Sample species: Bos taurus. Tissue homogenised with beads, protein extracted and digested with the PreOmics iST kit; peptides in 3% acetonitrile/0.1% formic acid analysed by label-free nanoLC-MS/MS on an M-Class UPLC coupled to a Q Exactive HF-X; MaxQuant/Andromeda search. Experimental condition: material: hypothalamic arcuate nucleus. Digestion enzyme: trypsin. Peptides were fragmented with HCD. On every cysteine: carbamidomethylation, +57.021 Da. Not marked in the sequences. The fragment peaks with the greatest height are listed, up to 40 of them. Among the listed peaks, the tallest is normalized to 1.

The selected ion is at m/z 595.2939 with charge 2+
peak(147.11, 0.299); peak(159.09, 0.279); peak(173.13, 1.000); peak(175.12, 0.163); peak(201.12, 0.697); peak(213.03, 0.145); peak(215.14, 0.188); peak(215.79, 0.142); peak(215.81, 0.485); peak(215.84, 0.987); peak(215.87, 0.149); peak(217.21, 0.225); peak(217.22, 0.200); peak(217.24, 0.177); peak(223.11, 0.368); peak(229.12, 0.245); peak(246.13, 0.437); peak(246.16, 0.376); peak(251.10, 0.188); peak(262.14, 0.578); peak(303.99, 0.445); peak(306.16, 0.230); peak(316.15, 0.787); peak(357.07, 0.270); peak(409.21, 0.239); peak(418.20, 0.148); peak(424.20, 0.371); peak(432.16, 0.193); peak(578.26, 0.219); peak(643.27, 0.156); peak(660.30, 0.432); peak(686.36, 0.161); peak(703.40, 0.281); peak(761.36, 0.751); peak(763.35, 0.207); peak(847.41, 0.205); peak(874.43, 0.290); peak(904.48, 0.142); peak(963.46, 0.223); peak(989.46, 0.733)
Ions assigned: y(1) (175.12) | y(2) (246.16) | y(4) (418.20) | y(6) (660.30) | y(7) (761.36) | y(8) (874.43) | y(9) (989.46) | b(2) (201.12) | b(3) (316.15) | a(2) (173.13) | LT internal (215.14) | LD internal (229.12)
Possible sequences:
* SLDLTNQGDAR | very strong
Mass error: -0.2 ppm
Share of listed intensity explained: 42%
Cleavages seen: 7 of 10
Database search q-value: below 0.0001
Source protein: GPRIN family member 3 (GPRIN3, G3N2G3)
Precursor neutral mass: 1188.573 Da